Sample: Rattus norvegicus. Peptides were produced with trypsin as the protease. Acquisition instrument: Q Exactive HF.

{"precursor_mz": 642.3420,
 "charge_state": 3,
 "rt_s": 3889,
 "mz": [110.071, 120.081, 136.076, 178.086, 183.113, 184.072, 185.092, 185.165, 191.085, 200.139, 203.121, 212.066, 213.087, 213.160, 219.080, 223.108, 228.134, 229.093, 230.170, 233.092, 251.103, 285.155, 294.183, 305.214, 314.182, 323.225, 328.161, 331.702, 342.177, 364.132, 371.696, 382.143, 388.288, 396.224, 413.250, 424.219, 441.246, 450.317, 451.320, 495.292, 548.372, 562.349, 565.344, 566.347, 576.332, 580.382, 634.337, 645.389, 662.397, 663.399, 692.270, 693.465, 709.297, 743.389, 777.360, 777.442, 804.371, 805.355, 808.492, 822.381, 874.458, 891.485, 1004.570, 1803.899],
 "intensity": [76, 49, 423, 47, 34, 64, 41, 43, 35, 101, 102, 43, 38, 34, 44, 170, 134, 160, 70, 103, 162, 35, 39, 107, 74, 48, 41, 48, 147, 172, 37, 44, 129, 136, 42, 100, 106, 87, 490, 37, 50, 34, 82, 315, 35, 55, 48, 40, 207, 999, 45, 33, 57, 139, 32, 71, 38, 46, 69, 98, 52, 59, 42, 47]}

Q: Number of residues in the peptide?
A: 15 residues.

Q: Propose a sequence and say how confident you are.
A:
1. YSMVGGNLVINNPDK[TMTpro] (almost certain)

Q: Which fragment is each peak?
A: Imm-Y at 136.076, int PD-CO at 185.092, int LV-CO at 185.165, int SM-CO at 191.085, int NL-CO at 200.139, int PD at 213.087, int LV at 213.160, int SM at 219.080, a2 at 223.108, int NL at 228.134, int NN at 229.093, b2-H2O at 233.092, b2 at 251.103, int GNL at 285.155, whole tag at 305.214, int VGGN at 328.161, int INN at 342.177, b3-H2O at 364.132, b3 at 382.143, int VINN at 441.246, y1 at 451.320, y2 at 566.347, y3-H2O at 645.389, y3 at 663.399, b7-NH3 at 692.270, b7 at 709.297, y4 at 777.442, b8-H2O at 804.371, b8-NH3 at 805.355, b8 at 822.381, y5-NH3 at 874.458, y5 at 891.485, y6 at 1004.570